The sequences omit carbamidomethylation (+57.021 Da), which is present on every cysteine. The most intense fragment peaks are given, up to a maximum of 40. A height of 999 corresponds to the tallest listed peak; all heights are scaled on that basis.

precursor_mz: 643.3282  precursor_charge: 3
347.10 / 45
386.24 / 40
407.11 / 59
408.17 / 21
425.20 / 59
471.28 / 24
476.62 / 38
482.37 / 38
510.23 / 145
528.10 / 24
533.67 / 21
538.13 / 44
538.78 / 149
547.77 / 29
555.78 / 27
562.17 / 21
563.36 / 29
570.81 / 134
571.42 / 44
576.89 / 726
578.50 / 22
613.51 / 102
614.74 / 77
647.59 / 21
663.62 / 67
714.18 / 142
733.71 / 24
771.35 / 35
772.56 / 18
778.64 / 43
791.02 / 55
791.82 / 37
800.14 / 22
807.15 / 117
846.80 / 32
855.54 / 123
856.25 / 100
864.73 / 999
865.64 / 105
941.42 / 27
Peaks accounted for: 563.36 -> y5; 941.42 -> y9; 471.28 -> y9²⁺; 663.62 -> y13²⁺; 714.18 -> y14²⁺ +T; 778.64 -> y15²⁺ +E; 807.15 -> y16²⁺ +G; 538.78 -> y16³⁺; 864.73 -> y17²⁺ +N[Deamidated]; 576.89 -> y17³⁺; 855.54 -> y17-H2O²⁺
Hits:
* SLN[Deamidated]GETGKAKGLHAKTGEE 0.85
Formula: C80H134N24O31
Theoretical neutral mass: 1926.9647 Da
Protein match: Probable pyruvate decarboxylase Pdc101 (pdc101, Q92345)
Protein positions: 501-519
Neutral mass: 1926.963 Da

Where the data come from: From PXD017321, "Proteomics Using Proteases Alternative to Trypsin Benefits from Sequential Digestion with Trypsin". The specimen is from Schizosaccharomyces pombe OY26. Recorded for this sample: strain: oy26; material: whole cell lysate; extract: in-gel digest with GluC. Digest: Glu-C. Recorded with CID fragmentation (instrument: LTQ Orbitrap Elite). Expect fragment mass errors of up to 0.5 m/z.